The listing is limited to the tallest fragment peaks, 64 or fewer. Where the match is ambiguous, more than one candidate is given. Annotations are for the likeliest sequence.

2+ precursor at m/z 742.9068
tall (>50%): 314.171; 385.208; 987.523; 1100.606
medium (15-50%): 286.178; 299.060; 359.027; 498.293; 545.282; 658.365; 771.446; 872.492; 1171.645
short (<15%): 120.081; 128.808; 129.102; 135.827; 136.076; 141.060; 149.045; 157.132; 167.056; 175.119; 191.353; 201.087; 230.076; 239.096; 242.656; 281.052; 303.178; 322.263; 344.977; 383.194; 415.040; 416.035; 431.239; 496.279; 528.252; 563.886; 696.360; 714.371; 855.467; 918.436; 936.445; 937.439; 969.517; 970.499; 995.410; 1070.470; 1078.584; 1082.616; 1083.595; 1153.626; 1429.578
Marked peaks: 175.119: y1 +R, 303.178: y2 +Q, 431.239: y3 +Q, 545.282: y4 +N, 658.365: y5 +I, 771.446: y6 +I, 872.492: y7 +T, 987.523: y8 +D, 1100.606: y9 +I, 1171.645: y10 +A, 201.087: b2 +[Formyl]-TA, 314.171: b3 +L, 385.208: b4 +A, 498.293: b5 +I, 714.371: b7 +DT, 528.252: y4-NH3, 855.467: y7-NH3, 969.517: y8-H2O, 970.499: y8-NH3, 1083.595: y9-NH3, 1153.626: y10-H2O, 696.360: b7-H2O, 286.178: a3
Top hit: [Formyl]-TALAIDTIINQQR, fairly high
Modifications: formylation on the N-terminus
Precursor mass error: -0.3 ppm
Cleavages seen: 11 of 12

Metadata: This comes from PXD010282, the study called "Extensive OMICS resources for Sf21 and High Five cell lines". The study covers Spodoptera frugiperda and Trichoplusia ni. Sample conditions: strain: High Five; material: cells; extract: tryptic peptides, high pH reversed-phase prefractionated; method: MaxQuant Andromeda peak list, HCD FTMS. The digesting enzyme was trypsin. Note that fragments of known charge are reported as if singly charged.